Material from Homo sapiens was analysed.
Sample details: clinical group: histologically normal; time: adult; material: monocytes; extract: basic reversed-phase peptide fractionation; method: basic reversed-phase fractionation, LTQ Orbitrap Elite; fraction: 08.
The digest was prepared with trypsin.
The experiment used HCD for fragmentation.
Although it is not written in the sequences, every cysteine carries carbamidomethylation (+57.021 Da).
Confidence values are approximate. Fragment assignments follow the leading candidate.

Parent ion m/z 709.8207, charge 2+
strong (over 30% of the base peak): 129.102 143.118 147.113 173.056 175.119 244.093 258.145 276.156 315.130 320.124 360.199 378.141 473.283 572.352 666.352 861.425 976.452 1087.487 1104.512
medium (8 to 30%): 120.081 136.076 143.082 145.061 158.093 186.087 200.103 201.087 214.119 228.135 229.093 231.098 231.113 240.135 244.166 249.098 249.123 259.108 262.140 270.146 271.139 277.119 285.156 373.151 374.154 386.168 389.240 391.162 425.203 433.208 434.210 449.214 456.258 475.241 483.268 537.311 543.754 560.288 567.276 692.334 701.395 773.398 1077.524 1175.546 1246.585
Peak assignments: 143.08 -> int(AA), 145.06 -> a1, 158.09 -> y1-NH3, 173.06 -> b1, 175.12 -> y1, 186.09 -> int(GQ), 200.10 -> int(AQ), 244.09 -> b2, 271.14 -> int(AAQ), 315.13 -> b3, 360.20 -> y3, 386.17 -> int(AAQD), 456.26 -> y4-NH3, 473.28 -> y4, 543.75 -> y9-H2O^2, 572.35 -> y5, 701.40 -> y6, 861.43 -> y7, 976.45 -> y8, 1087.49 -> y9-NH3, 1104.51 -> y9, 1175.55 -> y10, 1246.59 -> y11
Match: [+43.0058]-EAAQDCEVLGQR
Probability correct: 99%
Matched intensity: 50%; Bonds covered: 10 of 11; Protein: Thromboxane-A synthase (TBXAS1, P24557); Protein's organism: Homo sapiens; Precursor neutral mass: 1417.627 Da; Residues whose order the peaks leave open: G10-Q11